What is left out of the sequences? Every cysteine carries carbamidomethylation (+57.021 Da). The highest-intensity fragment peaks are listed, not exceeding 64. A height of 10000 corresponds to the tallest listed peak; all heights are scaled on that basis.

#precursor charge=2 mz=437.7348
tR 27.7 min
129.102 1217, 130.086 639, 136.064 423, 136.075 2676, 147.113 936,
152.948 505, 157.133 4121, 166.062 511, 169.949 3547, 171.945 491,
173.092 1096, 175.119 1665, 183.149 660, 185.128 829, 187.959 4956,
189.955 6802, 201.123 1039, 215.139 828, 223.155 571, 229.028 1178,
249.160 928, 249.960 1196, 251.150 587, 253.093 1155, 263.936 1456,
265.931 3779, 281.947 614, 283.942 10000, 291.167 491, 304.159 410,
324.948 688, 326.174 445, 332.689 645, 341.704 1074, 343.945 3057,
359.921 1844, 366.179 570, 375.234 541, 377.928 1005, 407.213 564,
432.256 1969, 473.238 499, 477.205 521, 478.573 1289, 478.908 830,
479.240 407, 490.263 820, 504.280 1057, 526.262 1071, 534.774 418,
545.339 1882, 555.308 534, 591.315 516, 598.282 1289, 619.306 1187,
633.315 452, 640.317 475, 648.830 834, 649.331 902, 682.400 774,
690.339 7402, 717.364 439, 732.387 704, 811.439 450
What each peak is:
| m/z | ion |
|---|---|
| 175.119 | y1 |
| 375.234 | y3 |
| 504.280 | y4 |
| 633.315 | y5 |
| 690.339 | y6 |
| 185.128 | b2 |
| 157.133 | a2 |
Hits:
1) ALGEEVTR (0.99)
Formula: C36H63N11O14
Calculated monoisotopic mass: 873.4556 Da
Share of listed intensity explained: 17%
Bond coverage: 5 of 7
Source protein: Spectrin beta chain, non-erythrocytic 2 (SPTBN2, O15020)
Protein positions: 1126-1133
Observed mass: 873.455 Da
Likely also present: AEIHDLQEEHIKER, 4+, precursor 437.47. Ions: y2 304.159, y3 432.256, y4 545.339, y5 682.400, y6 811.439

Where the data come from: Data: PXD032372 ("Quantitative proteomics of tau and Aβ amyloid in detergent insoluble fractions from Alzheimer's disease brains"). The sample comes from Homo sapiens. Conditions of this sample: material: frontal cortex; clinical group: Alzheimer's disease. The protease here was trypsin. Mass spectrometer Orbitrap Eclipse, fragmentation HCD.